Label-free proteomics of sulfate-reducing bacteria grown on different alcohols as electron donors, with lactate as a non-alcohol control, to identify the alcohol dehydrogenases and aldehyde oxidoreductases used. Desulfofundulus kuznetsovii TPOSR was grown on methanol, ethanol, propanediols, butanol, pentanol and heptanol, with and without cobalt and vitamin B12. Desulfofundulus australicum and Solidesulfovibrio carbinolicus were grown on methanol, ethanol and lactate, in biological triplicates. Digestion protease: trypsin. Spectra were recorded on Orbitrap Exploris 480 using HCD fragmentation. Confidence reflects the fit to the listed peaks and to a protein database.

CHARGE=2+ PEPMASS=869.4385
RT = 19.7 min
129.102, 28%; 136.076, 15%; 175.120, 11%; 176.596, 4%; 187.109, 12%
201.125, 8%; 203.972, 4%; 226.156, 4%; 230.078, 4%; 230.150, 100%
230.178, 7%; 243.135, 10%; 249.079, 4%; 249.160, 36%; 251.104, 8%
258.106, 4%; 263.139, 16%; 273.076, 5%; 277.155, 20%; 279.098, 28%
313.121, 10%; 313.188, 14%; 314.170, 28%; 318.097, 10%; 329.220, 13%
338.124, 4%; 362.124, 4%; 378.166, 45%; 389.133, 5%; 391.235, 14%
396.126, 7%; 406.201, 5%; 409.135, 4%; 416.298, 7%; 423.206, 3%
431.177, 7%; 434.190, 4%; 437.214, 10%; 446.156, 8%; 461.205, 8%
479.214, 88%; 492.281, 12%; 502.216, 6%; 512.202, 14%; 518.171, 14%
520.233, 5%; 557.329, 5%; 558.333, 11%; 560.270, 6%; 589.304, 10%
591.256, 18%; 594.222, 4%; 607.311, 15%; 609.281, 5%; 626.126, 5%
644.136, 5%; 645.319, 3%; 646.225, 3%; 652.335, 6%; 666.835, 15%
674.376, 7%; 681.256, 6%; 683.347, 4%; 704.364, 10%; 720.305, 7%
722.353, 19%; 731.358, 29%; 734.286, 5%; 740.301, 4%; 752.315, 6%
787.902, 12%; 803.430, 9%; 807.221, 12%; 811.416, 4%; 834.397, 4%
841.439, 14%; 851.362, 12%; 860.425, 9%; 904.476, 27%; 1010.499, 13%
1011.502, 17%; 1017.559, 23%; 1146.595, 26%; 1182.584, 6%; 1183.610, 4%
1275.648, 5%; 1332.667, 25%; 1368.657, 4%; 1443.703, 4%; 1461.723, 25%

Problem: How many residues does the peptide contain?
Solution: It has 14 residues.

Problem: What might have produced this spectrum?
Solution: YLEGEELTEEEIKR - 90%

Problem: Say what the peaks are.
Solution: y1 (175.120), y3 (416.298), y5 (674.376), y6 (803.430), y7 (904.476), y8 (1017.559), y9 (1146.595), y10 (1275.648), y11 (1332.667), y11++ (666.835), y12 (1461.723), y12++ (731.358), y13++ (787.902), b2 (277.155), b3 (406.201), b7 (834.397), y12-H2O (1443.703), y12-H2O++ (722.353), a2 (249.160), prec-H2O++ (860.425), Y immonium (136.076)

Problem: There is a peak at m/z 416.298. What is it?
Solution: The ion y3 gives the peak at m/z 416.298; it corresponds to the last 3 residues (IKR), charge 1+.